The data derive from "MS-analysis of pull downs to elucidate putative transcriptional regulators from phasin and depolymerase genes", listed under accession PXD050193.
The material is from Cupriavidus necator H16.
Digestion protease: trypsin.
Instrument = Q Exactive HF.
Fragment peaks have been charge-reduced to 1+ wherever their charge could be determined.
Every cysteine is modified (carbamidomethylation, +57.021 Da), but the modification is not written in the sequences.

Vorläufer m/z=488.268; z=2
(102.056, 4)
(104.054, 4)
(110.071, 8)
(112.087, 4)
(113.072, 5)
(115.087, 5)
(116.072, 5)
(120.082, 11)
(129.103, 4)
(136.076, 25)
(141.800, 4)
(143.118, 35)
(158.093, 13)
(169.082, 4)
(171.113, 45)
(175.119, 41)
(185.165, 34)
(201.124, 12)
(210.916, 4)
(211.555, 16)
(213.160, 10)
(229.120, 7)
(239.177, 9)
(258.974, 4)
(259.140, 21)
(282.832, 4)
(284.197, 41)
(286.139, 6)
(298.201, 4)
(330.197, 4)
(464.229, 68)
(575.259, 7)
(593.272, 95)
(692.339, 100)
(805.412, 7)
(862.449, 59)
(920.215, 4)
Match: LGIVEGMTR
Reliability: very strong
Mods: none; Formula: C41H74N12O13S; Intensity explained: 83%; Bond coverage: 6 of 8; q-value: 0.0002; Protein's organism: Cupriavidus necator; Order taken from the database: G6-T8
Peaks accounted for:
- 102.06: imm. E
- 104.05: imm. M
- 112.09: imm. R-NH3
- 143.12: a2
- 158.09: y1-NH3
- 171.11: b2
- 175.12: y1
- 185.17: internal IV-CO
- 201.12: internal VE-CO
- 213.16: internal IV
- 229.12: internal VE
- 259.14: y2-NH3
- 284.20: b3
- 286.14: internal VEG
- 464.23: y4
- 575.26: y5-H2O
- 593.27: y5
- 692.34: y6
- 862.45: y8